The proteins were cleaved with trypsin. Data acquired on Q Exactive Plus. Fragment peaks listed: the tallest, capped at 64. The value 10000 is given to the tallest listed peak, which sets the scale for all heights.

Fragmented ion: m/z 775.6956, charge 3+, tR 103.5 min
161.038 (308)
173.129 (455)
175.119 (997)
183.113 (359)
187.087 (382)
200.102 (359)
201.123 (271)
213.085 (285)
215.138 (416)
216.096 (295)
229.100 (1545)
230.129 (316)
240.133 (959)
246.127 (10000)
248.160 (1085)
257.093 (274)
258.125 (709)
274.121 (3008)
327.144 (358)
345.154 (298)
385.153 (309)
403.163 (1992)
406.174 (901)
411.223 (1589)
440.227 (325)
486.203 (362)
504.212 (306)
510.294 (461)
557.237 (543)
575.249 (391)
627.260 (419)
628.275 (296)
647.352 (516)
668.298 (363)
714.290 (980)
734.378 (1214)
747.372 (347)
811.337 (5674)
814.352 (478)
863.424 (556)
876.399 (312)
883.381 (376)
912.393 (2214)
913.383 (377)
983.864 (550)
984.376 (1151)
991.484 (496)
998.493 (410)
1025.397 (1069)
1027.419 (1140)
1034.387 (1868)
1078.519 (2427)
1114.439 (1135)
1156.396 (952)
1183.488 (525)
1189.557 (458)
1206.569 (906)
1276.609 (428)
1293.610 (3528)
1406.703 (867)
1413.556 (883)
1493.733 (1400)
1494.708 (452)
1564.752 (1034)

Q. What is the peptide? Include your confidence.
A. C[+57.0215]LETAWASISQSQESHVYTK [0.99]

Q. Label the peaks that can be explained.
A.
int(SI-CO) 173.13
int(SI-H2O) 183.11
int(SI) 201.12
int(SQ) 216.10
int(AW-CO) 230.13
a2 246.13
y2 248.16
int(AW) 258.13
b2 274.12
int(WAS-H2O) 327.14
int(WAS) 345.15
b3-H2O 385.15
b3 403.16
y3 411.22
b4-H2O 486.20
b4 504.21
y4 510.29
b5-H2O 557.24
b5 575.25
y5 647.35
y6 734.38
y13++ 747.37
b7-H2O 814.35
y7 863.42
y8 991.48
y9 1078.52
y10-NH3 1189.56
y10 1206.57
y11 1293.61
y12 1406.70
y13 1493.73
y14 1564.75

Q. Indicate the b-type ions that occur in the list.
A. b2, b3, b4 and b5.

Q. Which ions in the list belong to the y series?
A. y2, y3, y4, y5, y6, y7, y8, y9, y10, y11, y12, y13 and y14.